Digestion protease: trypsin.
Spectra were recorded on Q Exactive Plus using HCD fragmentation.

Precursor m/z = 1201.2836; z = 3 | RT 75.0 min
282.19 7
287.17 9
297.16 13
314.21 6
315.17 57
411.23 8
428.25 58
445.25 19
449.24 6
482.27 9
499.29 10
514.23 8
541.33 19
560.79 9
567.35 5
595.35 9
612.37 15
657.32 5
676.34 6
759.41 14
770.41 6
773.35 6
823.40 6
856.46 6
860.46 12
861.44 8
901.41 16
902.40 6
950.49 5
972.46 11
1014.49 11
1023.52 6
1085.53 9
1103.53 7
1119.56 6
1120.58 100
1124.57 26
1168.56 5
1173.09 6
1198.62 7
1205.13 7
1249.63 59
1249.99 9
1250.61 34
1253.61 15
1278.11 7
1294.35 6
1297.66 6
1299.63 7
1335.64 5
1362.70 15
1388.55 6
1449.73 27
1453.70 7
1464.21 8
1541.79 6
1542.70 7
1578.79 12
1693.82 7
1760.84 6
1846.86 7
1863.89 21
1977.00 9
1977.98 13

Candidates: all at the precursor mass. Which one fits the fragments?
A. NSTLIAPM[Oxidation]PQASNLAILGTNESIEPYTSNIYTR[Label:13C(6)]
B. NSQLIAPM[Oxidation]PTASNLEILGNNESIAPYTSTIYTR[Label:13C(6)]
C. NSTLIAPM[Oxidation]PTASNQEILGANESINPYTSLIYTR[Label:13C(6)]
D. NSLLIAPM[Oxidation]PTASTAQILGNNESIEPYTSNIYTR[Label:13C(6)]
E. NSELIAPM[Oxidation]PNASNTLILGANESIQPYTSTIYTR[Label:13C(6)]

(D)

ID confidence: high, 98%
Peak identities: y2 282.19 | y3 445.25 | y6 759.41 | y7 860.46 | y8 1023.52 | y9 1120.58 | y9^2 560.79 | y10 1249.63 | y11 1362.70 | y12 1449.73 | y13 1578.79 | y16 1863.89 | b3 315.17 | b4 428.25 | b5 541.33 | b6 612.37 | b8 856.46 | y16-17 1846.86 | b3-18 297.16 | b4-17 411.23 | a3 287.17 | internal SLL 314.21 | internal PM[Oxidation]PTA 514.23